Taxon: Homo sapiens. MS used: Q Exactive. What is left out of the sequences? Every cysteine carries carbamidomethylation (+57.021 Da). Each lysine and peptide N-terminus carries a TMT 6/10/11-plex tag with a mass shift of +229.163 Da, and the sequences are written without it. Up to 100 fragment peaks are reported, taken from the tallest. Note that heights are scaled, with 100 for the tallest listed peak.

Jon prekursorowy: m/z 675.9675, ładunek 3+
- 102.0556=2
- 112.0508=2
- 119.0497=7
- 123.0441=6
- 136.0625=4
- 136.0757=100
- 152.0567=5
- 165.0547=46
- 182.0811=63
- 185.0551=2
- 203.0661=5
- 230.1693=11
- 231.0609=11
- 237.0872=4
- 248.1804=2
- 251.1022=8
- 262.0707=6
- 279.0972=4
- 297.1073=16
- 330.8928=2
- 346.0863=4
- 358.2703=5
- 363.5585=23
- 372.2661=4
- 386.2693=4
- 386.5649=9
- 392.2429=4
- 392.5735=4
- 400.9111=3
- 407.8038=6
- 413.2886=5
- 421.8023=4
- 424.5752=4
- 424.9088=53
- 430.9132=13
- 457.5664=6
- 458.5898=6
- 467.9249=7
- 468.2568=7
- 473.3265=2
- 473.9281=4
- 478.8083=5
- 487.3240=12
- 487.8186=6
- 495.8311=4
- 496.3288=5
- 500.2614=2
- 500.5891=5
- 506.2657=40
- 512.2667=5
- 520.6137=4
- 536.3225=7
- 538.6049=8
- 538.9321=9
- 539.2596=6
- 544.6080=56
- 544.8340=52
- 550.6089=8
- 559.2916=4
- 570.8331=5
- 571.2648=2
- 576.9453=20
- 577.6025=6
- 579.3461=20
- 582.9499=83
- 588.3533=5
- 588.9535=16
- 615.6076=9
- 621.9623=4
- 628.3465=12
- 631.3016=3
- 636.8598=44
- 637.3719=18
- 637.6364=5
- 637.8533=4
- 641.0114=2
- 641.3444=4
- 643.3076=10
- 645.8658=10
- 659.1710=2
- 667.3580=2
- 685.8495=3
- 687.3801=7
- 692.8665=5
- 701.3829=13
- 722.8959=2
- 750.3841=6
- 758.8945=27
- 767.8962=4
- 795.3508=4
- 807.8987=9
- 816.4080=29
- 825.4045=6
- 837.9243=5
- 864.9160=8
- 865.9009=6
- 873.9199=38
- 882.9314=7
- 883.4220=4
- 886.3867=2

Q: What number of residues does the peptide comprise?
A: Residue count: 12.

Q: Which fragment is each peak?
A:
102.0556  imm(E)
136.0757  imm(Y)
182.0811  y1
203.0661  int DD-CO
230.1693  whole tag
231.0609  int DD
279.0972  y2-H2O
297.1073  y2
346.0863  int DDD
358.2703  a1
372.2661  b2^2
386.2693  b1
413.2886  b3-NH3^2
421.8023  b3^2
478.8083  b4-NH3^2
487.3240  b4^2
487.8186  b4^2 13C
536.3225  b5-NH3^2
544.8340  b5^2
579.3461  b6-H3PO4^2
628.3465  b6^2
636.8598  b7-H3PO4^2
637.3719  b7-H3PO4^2 13C
643.3076  parent-H3PO4^3
685.8495  b7^2
701.3829  b8-H3PO4^2
750.3841  b8^2
758.8945  b9-H3PO4^2
807.8987  b9^2
816.4080  b10-H3PO4^2
873.9199  b11-H3PO4^2

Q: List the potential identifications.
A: RKVMDS(+79.97)DEDDDY
Assignment confidence: 99%

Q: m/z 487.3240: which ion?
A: You are looking at b4^2 at m/z 487.3240, which corresponds to the first 4 residues (RKVM), charge 2+.